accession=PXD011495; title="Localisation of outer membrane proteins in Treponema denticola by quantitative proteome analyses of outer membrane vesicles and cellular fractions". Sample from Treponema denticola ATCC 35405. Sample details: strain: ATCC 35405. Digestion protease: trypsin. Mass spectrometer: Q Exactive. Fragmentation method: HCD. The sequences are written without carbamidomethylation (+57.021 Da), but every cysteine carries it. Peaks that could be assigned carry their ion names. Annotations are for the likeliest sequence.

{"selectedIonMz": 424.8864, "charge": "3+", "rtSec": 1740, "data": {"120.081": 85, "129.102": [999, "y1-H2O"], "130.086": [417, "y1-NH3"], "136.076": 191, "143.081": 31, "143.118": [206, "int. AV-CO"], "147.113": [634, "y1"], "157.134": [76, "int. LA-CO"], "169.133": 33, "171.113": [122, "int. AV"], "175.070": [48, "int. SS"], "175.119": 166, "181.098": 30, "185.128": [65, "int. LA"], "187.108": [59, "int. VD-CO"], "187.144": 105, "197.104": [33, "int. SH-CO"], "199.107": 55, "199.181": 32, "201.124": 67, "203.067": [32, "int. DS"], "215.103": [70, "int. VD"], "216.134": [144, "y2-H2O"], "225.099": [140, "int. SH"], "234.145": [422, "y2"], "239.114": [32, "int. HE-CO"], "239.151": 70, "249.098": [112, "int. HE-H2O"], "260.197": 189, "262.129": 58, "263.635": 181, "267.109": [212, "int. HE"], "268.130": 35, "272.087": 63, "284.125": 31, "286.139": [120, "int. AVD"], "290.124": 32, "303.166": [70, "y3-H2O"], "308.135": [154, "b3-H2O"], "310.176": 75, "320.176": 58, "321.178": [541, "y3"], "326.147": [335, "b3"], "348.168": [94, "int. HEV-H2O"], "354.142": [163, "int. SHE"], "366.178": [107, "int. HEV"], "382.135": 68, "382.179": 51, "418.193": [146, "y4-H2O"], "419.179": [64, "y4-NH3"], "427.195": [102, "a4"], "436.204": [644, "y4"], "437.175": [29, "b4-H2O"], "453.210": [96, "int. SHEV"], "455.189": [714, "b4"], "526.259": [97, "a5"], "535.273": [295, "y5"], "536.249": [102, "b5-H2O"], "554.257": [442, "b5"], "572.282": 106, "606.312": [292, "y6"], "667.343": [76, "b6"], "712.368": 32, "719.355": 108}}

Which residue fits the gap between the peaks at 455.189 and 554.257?
Peak-to-peak difference 99.068; matches valine (V), residue mass 99.068.

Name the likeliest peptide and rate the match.
TSHEVLAVDSSK
Reliability: very high, 99%

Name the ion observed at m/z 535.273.
Peak at m/z 535.273, assigned y5: the last 5 residues (VDSSK), charge 1+.